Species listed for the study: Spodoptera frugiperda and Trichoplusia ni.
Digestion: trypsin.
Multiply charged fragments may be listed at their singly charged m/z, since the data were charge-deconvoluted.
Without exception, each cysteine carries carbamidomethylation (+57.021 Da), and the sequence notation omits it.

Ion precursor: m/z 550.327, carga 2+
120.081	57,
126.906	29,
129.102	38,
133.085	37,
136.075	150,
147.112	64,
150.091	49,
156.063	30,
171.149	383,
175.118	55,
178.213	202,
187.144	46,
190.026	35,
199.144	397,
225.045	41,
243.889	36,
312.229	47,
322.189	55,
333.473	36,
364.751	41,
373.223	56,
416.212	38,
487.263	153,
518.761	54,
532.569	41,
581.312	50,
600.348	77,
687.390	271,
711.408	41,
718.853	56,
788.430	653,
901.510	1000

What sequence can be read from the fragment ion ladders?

The 2+ precursor ion, m/z 550.327, has neutral mass 1098.639 Da.

y series, read from the C-terminus, starting from water plus a proton (19.018):
y1 175.118: +156.100 = R
y3 373.223: +198.105 = maybe P + T; order not shown
y4 487.263: +114.040 = N
y5 600.348: +113.085 = L/I
y6 687.390: +87.042 = S
y7 788.430: +101.040 = T
y8 901.510: +113.080 = L/I
Last y ion to MH+: 198.14 = a gap consistent with V + V

b series, N-terminal residue first, counted from a proton (1.007):
b2 199.144: +198.137 = a gap consistent with V + V
b3 312.229: +113.085 = L/I

From these steps alone: {198.137}LTSLN{198.105}R. Leu and Ile weigh the same, so both are written L.

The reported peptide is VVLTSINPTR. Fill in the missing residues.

198.137 Da is VV, whose residues add up to 198.137.
198.105 Da is PT, whose residues add up to 198.100.
The whole peptide comes to 1098.640 Da, against 1098.639 measured.

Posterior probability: 0.99
What each peak is:
a2 171.149
y1 175.118
b2 199.144
b3 312.229
y3 373.223
int TSIN 416.212
y4 487.263
y5 600.348
y6 687.390
y7 788.430
y8 901.510